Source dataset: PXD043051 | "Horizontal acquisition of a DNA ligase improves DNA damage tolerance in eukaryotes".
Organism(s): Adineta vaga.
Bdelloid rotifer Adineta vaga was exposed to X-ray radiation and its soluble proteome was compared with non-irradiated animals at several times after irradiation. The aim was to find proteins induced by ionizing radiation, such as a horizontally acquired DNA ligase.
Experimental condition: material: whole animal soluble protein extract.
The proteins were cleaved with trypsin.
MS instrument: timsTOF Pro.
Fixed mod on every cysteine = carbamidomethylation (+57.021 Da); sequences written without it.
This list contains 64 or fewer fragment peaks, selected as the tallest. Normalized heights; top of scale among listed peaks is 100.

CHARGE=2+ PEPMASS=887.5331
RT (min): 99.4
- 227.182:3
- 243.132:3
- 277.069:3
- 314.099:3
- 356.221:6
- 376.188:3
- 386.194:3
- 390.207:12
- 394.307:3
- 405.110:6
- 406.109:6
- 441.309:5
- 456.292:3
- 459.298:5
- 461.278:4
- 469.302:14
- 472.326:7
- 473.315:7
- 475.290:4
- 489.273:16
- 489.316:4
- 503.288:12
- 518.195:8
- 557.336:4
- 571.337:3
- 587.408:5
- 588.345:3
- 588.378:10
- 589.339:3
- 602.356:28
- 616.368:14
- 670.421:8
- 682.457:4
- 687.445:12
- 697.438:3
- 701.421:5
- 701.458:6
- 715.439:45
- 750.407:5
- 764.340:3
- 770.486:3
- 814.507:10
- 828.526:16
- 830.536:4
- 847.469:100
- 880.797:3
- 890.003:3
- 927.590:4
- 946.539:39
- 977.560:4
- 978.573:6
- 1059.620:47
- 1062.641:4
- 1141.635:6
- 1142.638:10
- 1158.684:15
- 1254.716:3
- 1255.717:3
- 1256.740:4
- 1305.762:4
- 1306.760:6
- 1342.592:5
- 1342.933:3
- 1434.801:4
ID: LLLEFVIVPYDLIAR
Estimated confidence: 0.99
Modified residues: none; Molecular formula: C87H140N18O21; Theoretical neutral mass: 1773.0440 Da; Error: +4.3 ppm; Bonds covered: 8 of 14; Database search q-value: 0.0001; Precursor neutral mass: 1773.052 Da; Residues whose order the peaks leave open: Y10-D11, L12-R15
Assignments:
- 227.182:3 unknown
- 243.132:3 LE internal
- 277.069:3 unknown
- 314.099:3 unknown
- 356.221:6 LLE internal
- 376.188:3 EFV internal
- 386.194:3 unknown
- 390.207:12 unknown
- 394.307:3 unknown
- 405.110:6 unknown
- 406.109:6 unknown
- 441.309:5 a4
- 456.292:3 unknown
- 459.298:5 FVIV internal
- 461.278:4 unknown
- 469.302:14 b4
- 472.326:7 y4
- 473.315:7 unknown
- 475.290:4 unknown
- 489.273:16 LEFV internal
- 489.316:4 unknown
- 503.288:12 LLEF internal
- 518.195:8 unknown
- 557.336:4 unknown
- 571.337:3 y10-17^2
- 587.408:5 unknown
- 588.345:3 unknown
- 588.378:10 a5
- 589.339:3 unknown
- 602.356:28 unknown
- 616.368:14 b5
- 670.421:8 unknown
- 682.457:4 unknown
- 687.445:12 a6
- 697.438:3 b6-18
- 701.421:5 unknown
- 701.458:6 unknown
- 715.439:45 b6
- 750.407:5 y6
- 764.340:3 unknown
- 770.486:3 unknown
- 814.507:10 unknown
- 828.526:16 b7
- 830.536:4 unknown
- 847.469:100 y7
- 880.797:3 unknown
- 890.003:3 unknown
- 927.590:4 b8
- 946.539:39 y8
- 977.560:4 unknown
- 978.573:6 unknown
- 1059.620:47 y9
- 1062.641:4 unknown
- 1141.635:6 unknown
- 1142.638:10 unknown
- 1158.684:15 y10
- 1254.716:3 unknown
- 1255.717:3 unknown
- 1256.740:4 unknown
- 1305.762:4 y11
- 1306.760:6 y11 M+1
- 1342.592:5 unknown
- 1342.933:3 unknown
- 1434.801:4 y12